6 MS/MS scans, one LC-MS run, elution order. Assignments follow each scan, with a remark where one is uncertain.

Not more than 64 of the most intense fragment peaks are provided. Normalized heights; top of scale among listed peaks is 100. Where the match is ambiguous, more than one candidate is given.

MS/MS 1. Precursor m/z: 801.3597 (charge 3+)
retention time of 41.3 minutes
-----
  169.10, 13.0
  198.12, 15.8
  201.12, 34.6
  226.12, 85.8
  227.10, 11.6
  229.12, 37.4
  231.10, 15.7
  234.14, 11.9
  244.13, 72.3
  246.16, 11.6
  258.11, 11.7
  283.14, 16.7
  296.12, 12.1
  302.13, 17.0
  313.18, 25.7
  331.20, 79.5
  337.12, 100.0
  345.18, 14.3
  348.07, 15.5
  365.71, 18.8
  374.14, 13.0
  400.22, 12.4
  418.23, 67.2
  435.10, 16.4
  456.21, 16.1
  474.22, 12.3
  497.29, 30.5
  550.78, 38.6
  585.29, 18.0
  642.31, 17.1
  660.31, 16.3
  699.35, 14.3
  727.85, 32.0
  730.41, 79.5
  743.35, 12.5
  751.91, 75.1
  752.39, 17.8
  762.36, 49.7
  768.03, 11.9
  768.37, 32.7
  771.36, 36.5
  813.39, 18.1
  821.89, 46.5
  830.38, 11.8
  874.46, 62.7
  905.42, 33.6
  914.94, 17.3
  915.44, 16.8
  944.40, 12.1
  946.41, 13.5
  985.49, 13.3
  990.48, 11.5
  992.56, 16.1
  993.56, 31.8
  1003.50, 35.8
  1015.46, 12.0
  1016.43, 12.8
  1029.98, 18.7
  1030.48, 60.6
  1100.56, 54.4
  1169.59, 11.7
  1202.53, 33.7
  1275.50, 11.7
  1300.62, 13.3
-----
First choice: DKTESVTSGPMS[Phospho]PEGSPSKSPSK via the M+2 peak
Confidence: 99%
Calculated monoisotopic mass: 2399.0564 Da
Ion assignments: int(VT) at 201.12; b(2)-H2O at 226.12; b(2)-NH3 at 227.10; int(TE) at 231.10; y(2) at 234.14; b(2) at 244.13; y(3)-H2O at 313.18; y(3) at 331.20; b(3) at 345.18; y(7)(2+) at 365.71; y(4)-H2O at 400.22; y(4) at 418.23; b(4)-H2O at 456.21; b(4) at 474.22; y(11)(2+) at 550.78; y(12)-H3PO4(2+) at 585.29; b(6)-H2O at 642.31; b(6) at 660.31; y(15)-H3PO4(2+) at 727.85; y(7) at 730.41; b(7)-H2O at 743.35; p-H3PO4(3+) at 768.03; p-H3PO4(3+) isotope at 768.37; y(16)-H3PO4(2+) at 771.36; y(17)-H3PO4(2+) at 821.89; b(8)-H2O at 830.38; y(9) at 874.46; b(9) at 905.42; y(19)-H3PO4(2+) at 914.94; y(10)-H2O at 985.49; y(10) at 1003.50; y(21)-H3PO4(2+) at 1029.98; y(21)-H3PO4(2+) isotope at 1030.48; y(11) at 1100.56; b(12)-H3PO4 at 1202.53; y(13)-H3PO4 at 1300.62

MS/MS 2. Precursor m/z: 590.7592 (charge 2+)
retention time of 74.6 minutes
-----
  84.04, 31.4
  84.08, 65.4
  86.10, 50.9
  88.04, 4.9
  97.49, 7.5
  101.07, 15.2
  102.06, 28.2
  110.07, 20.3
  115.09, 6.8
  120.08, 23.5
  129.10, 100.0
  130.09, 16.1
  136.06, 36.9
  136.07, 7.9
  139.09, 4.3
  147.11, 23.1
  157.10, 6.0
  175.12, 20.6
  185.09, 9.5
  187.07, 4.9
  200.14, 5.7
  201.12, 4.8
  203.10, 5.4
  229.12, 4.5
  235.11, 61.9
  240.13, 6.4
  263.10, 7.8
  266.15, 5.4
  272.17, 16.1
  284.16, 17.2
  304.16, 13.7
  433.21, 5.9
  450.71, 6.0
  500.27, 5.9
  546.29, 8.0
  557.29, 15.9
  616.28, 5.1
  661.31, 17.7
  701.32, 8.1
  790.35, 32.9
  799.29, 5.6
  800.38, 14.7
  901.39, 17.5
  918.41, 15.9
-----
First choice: DFQEDLQ[Deamidated]ER
Confidence: 99%
Calculated monoisotopic mass: 1179.5044 Da
Ion assignments: imm E-H2O at 84.04; imm L/I at 86.10; a(1) at 88.04; imm Q at 101.07; imm E at 102.06; imm F at 120.08; y(1) at 175.12; a(2) at 235.11; b(2) at 263.10; y(2) at 304.16; y(3) at 433.21; y(7)-H2O(2+) at 450.71; y(4) at 546.29; y(5) at 661.31; y(6) at 790.35; y(7)-NH3 at 901.39; y(7) at 918.41

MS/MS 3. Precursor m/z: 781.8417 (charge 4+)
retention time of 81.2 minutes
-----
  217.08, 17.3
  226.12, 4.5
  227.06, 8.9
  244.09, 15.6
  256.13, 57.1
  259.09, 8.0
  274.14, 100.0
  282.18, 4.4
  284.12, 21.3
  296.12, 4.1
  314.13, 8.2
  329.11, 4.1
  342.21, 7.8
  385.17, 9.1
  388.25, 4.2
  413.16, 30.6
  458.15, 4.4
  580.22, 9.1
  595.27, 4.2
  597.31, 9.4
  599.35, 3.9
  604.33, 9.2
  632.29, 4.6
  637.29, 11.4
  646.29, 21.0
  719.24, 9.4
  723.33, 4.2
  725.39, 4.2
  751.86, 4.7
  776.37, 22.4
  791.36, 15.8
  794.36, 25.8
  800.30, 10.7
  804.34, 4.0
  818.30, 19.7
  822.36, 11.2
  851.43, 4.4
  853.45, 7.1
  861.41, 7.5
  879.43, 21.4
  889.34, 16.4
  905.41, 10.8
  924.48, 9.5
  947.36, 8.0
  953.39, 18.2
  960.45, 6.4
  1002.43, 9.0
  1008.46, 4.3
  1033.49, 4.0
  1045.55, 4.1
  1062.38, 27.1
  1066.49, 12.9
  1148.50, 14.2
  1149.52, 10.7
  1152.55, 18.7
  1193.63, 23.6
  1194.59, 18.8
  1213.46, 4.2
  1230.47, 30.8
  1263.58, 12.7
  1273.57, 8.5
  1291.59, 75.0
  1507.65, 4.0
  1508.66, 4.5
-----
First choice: DGSSEDQVEDPALSEPGEEPQRPSPSEPGT via the M+1 peak
Confidence: 60%
Alternative assignments: other (40%)
Ion assignments: y(3)-H2O at 256.13; y(3) at 274.14; int(PAL) at 282.18; int(DPA) at 284.12; int(SEP-H2O) at 296.12; int(SEP) at 314.13; b(4)-H2O at 329.11; y(4)-H2O at 385.17; int(EDPA) at 413.16; b(5)-H2O at 458.15; int(PSPSEP) at 595.27; y(12)-H2O(2+) at 632.29; b(7) at 719.24; b(8)-H2O at 800.30; b(8) at 818.30; b(9) at 947.36; b(10) at 1062.38; y(11) at 1152.55; b(12) at 1230.47; y(12)-H2O at 1263.58

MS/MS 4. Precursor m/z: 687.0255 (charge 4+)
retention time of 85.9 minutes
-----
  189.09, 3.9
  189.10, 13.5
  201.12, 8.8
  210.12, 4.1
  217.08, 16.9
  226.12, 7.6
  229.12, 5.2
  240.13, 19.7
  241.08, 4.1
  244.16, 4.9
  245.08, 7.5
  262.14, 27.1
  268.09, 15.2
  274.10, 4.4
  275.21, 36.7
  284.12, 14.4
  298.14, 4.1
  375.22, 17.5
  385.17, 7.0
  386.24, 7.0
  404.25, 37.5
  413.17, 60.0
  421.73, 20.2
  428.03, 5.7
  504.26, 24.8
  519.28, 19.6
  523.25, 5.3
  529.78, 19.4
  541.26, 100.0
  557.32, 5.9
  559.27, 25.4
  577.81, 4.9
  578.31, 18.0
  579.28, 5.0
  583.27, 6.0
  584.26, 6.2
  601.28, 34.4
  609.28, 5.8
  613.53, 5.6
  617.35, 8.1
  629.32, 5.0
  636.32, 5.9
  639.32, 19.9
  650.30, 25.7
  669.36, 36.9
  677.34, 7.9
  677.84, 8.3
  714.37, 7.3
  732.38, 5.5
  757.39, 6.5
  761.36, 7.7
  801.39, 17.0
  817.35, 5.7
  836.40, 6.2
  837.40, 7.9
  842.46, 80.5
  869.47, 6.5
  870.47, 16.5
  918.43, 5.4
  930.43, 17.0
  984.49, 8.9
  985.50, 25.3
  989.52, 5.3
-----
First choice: KVEEDLKADEPS[Phospho]S[Phospho]EES[Phospho]DLEIDK
Confidence: 90%
Calculated monoisotopic mass: 2744.0643 Da
Ion assignments: y(2) at 262.14; y(3) at 375.22; int(ADEP) at 413.17; b(7)(2+) at 421.73; y(4) at 504.26; b(10)(2+) at 579.28; b(5)-H2O at 583.27; b(5)-NH3 at 584.26; b(5) at 601.28; y(5) at 617.35; b(6) at 714.37; y(6) at 732.38; y(7)-H3PO4 at 801.39; b(7) at 842.46; y(8)-H3PO4 at 930.43

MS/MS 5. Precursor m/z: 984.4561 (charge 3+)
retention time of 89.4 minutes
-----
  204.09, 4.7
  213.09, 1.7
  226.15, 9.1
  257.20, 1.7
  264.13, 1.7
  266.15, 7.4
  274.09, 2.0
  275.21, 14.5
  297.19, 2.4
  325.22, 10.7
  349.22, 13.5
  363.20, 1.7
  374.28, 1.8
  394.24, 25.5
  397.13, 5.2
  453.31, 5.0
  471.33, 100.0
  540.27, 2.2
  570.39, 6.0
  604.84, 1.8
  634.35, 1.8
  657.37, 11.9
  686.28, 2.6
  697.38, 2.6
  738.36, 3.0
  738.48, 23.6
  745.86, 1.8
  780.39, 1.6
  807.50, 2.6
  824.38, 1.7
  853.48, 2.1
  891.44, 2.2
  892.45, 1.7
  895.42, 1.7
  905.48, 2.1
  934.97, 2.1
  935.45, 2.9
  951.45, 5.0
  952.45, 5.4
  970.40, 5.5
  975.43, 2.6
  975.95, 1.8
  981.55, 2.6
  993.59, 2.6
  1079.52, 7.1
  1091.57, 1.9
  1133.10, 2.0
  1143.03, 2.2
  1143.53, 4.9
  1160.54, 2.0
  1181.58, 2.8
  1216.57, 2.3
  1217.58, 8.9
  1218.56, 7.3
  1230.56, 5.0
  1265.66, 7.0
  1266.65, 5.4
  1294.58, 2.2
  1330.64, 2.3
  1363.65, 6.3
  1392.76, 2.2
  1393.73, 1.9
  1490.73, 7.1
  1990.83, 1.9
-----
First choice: KPPAPPS[Phospho]PVQSQS[Phospho]PSTNWS[Phospho]PAVPVKK
Confidence: 95%
Alternative assignments: KPPAPPS[Phospho]PVQS[Phospho]QSPSTNWS[Phospho]PAVPVKK (5%)
Calculated monoisotopic mass: 2950.3432 Da
Ion assignments for the leading candidate: b(2) at 226.15; y(2)-H2O at 257.20; int(PPA) at 266.15; y(2) at 275.21; int(PVK) at 325.22; int(PPAP) at 363.20; y(3) at 374.28; b(4) at 394.24; y(4)-H2O at 453.31; y(4) at 471.33; b(10)(2+) at 540.27; y(5) at 570.39; y(11)-H3PO4(2+) at 604.84; b(7)-H3PO4 at 657.37; int(PPS[Phospho]PVQ) at 686.28; y(7) at 738.48; y(13)(2+) at 745.86; y(14)-H3PO4(2+) at 780.39; y(8)-H3PO4 at 807.50; b(9)-H3PO4 at 853.48; y(8) at 905.48; b(9) at 951.45; b(9) isotope at 952.45; b(10)-H3PO4 at 981.55; y(9)-H3PO4 at 993.59; b(10) at 1079.52; y(9) at 1091.57; y(22)-H3PO4(2+) at 1230.56; b(13)-H3PO4 at 1363.65; y(13)-H3PO4 at 1392.76; y(13) at 1490.73

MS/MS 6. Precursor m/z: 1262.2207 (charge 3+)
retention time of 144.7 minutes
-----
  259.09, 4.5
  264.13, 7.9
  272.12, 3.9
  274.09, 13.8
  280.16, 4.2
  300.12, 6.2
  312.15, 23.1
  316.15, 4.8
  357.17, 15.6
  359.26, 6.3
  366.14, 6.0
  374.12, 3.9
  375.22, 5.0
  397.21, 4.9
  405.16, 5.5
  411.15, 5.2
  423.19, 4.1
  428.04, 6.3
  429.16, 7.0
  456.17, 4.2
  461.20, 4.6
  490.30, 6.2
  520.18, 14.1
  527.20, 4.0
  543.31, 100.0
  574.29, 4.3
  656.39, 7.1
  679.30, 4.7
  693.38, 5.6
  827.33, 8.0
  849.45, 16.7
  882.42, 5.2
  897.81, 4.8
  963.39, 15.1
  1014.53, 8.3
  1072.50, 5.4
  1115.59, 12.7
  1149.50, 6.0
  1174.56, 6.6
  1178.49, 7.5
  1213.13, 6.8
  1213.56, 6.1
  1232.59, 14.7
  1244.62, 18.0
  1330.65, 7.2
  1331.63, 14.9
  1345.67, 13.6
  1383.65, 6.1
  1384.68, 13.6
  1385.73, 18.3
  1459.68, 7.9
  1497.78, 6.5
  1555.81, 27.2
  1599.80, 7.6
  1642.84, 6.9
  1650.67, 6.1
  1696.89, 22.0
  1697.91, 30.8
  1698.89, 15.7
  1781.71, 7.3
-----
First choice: SNPFC[Carbamidomethyl]DNQQSS[Phospho]PDHWNFSPLTETETQIPAVEK via the M+1 peak
Confidence: 40%
Alternative assignments: S[Phospho]NPFC[Carbamidomethyl]DNQQSSPDHWNFSPLTETETQIPAVEK via the M+1 peak (20%); SNPFC[Carbamidomethyl]DNQQS[Phospho]SPDHWNFSPLTETETQIPAVEK via the M+1 peak (10%); SNPFC[Carbamidomethyl]DNQQSSPDHWNFS[Phospho]PLTETETQIPAVEK via the M+1 peak (5%); other (25%)
Ion assignments for the leading candidate: y(3) at 375.22; int(PAVE) at 397.21; int(PFC[Carbamidomethyl]) at 405.16; int(PFC[Carbamidomethyl]D) at 520.18; y(5) at 543.31; y(6) at 656.39; y(9) at 1014.53; y(10) at 1115.59; y(11) at 1244.62; y(12) at 1345.67; y(14) at 1555.81; y(15) at 1642.84

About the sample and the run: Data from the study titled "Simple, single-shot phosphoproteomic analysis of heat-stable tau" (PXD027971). The study's record names Macaca mulatta and Rattus norvegicus. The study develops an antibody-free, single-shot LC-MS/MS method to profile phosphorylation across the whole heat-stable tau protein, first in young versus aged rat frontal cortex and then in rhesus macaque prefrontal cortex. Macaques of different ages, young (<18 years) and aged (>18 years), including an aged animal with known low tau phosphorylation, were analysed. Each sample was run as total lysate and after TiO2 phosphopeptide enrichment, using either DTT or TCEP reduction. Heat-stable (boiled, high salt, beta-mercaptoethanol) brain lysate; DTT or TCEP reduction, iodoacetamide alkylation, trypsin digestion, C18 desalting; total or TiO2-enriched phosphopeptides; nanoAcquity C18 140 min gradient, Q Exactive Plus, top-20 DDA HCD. Conditions of this sample: material: dorsolateral prefrontal cortex; time: 7 years of age; age group: young; extract: heat-stable fraction, TiO2 phosphopeptide enrichment. The protease used was trypsin.